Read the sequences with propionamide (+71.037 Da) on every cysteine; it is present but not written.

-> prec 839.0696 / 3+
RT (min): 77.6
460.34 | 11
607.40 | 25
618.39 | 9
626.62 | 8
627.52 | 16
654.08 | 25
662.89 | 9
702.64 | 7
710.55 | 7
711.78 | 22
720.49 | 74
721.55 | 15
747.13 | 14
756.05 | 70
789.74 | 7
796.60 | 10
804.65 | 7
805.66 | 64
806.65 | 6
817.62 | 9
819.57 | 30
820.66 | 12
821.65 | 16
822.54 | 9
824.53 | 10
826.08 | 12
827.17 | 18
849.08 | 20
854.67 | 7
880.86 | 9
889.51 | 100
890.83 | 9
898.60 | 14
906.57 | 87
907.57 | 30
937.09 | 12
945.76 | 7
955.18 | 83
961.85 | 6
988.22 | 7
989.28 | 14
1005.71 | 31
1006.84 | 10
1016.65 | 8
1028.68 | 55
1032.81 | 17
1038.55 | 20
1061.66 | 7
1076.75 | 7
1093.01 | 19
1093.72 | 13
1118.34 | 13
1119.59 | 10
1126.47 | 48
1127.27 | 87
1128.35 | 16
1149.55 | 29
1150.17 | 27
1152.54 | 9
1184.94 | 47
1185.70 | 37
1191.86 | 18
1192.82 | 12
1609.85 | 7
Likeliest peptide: FIDAM(+15.99)DDDVNTADAVSVIFELAK
Chance of being right: 0.99
Chemical formula: C110H171N25O40S | Backbone bonds with an ion: 14 of 22 | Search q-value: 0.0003 | Neutral mass: 2514.187 Da
Labelled peaks: {"y4+": 460.34, "y5+": 607.40, "b11-H2O++": 618.39, "b11++": 627.52, "b12-H2O++": 654.08, "b12++": 662.89, "y6+": 720.49, "y6+ isotope": 721.55, "b14++": 756.05, "b15-H2O++": 796.60, "b15++": 805.66, "y7+": 819.57, "y7+ isotope": 820.66, "b16++": 849.08, "b17-H2O++": 889.51, "b17++": 898.60, "y8+": 906.57, "y8+ isotope": 907.57, "b18++": 955.18, "y18++": 961.85, "y9+": 1005.71, "y9+ isotope": 1006.84, "b19++": 1028.68, "b9+": 1038.55, "y20-H2O++": 1061.66, "y10+": 1076.75, "b20++": 1093.01, "b21++": 1149.55, "b10+": 1152.54, "y22++ or b22++": 1184.94, "y11+": 1191.86, "y11+ isotope": 1192.82, "b15+": 1609.85}

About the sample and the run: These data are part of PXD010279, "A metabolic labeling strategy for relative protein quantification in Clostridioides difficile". This sample is of Clostridioides difficile 630 origin. Experimental condition: strain: 630Δerm; material: cells; extract: cytosolic protein fraction; medium: brain heart infusion (BHI) complex medium; time: late exponential phase; internal standard: 15N-labelled cells grown on 15N-CDCM. The digestion used trypsin. Mass spectrometer: LTQ Orbitrap Velos. Fragmentation method: CID. Low-resolution MS/MS; allow 0.5 m/z on fragment masses.